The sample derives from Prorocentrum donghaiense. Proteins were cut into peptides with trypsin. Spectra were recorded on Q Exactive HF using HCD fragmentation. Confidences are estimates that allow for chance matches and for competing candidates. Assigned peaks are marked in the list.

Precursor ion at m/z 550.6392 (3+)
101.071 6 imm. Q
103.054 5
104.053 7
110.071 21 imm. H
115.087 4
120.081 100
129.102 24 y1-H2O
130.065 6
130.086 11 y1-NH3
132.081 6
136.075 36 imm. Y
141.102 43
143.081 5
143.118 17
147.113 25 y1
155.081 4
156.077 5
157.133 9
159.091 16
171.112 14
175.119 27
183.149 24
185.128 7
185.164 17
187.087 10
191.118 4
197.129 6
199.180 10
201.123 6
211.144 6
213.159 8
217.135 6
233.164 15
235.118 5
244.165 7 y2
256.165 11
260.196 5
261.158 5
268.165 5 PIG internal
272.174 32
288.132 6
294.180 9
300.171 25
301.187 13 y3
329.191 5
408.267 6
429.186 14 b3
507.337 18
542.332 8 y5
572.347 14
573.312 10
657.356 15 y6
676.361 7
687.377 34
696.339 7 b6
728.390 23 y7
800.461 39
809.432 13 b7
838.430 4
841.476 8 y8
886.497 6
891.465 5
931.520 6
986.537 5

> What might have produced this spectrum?
YQHPIGILADLQGPK - 0.99

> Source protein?
Pyruvate kinase (PCOR1329_LOCUS33403, A0ABN9SX25, Prorocentrum cordatum), residues 67 to 81.

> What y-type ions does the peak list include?
y1, y2, y3, y5, y6, y7 and y8.

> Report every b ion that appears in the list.
b3, b6 and b7.